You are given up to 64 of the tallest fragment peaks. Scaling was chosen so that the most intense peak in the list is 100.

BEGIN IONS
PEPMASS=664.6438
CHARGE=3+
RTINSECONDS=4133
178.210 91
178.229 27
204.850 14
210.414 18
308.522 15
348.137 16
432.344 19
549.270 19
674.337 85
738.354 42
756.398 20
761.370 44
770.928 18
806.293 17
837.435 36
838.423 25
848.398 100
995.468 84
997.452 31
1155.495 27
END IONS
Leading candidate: SK(+114.04)GFGFVC(+57.02)FSSPEEATK
Estimated confidence: fairly confident
Alternatives: none
Mods: a diglycine remnant of ubiquitin on K2 and carbamidomethylation on C8; Calculated monoisotopic mass: 1990.9095 Da; Intensity explained: 60%; Residues the ladder does not order: S1-F6, P12-K17
Peak annotations:
mz,ion
674.337,y6
761.370,y7
848.398,y8
995.468,y9
1155.495,y10
738.354,b6
837.435,b7
997.452,b8

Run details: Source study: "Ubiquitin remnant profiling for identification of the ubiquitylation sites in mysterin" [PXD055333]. Material from Homo sapiens was analysed. The sample: strain: HEK293T; material: cells; genotype: mysterin RING finger and RZ finger mutant (H4014N/H4509A) overexpression; extract: K-ε-GG ubiquitin remnant peptide enrichment. Digest: trypsin. Recorded with HCD fragmentation (instrument: Orbitrap Fusion Lumos).